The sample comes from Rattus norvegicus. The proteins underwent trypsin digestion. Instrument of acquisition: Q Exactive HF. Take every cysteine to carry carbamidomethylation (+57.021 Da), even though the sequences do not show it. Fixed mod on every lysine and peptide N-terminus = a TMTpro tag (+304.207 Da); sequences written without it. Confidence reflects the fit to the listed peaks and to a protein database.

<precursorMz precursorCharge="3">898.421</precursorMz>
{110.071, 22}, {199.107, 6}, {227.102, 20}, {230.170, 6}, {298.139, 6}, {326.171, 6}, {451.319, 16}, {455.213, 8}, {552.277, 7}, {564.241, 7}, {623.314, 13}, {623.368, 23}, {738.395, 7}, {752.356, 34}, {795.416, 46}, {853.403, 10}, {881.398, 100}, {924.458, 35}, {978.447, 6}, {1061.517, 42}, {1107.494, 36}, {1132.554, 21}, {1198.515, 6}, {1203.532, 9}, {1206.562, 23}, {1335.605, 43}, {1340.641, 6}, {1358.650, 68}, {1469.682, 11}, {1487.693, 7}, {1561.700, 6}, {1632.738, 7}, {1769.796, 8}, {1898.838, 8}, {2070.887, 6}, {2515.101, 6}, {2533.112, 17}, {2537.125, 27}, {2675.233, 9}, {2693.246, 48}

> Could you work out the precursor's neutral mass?
With 1.00728 as the proton mass, (m/z − 1.00728) × 3 = 2692.241 Da.

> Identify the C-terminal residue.
K, lysine.

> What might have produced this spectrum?
SCAEEPEVEPEAHEGDGDK [0.99]

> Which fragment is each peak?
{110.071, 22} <immonium H>, {199.107, 6} <int(EP-CO)>, {227.102, 20} <int(EP)>, {230.170, 6} <n/a>, {298.139, 6} <int(PEA)>, {326.171, 6} <int(PEV)>, {451.319, 16} <y1>, {455.213, 8} <int(EPEV)>, {552.277, 7} <b2>, {564.241, 7} <int(PEAHE)>, {623.314, 13} <b3>, {623.368, 23} <y3>, {738.395, 7} <y4>, {752.356, 34} <b4>, {795.416, 46} <y5>, {853.403, 10} <a5>, {881.398, 100} <b5>, {924.458, 35} <y6>, {978.447, 6} <b6>, {1061.517, 42} <y7>, {1107.494, 36} <b7>, {1132.554, 21} <y8>, {1198.515, 6} <n/a>, {1203.532, 9} <n/a>, {1206.562, 23} <b8>, {1335.605, 43} <b9>, {1340.641, 6} <y10-H2O>, {1358.650, 68} <y10>, {1469.682, 11} <y11-H2O>, {1487.693, 7} <y11>, {1561.700, 6} <b11>, {1632.738, 7} <b12>, {1769.796, 8} <b13>, {1898.838, 8} <b14>, {2070.887, 6} <b16>, {2515.101, 6} <n/a>, {2533.112, 17} <n/a>, {2537.125, 27} <n/a>, {2675.233, 9} <n/a>, {2693.246, 48} <p>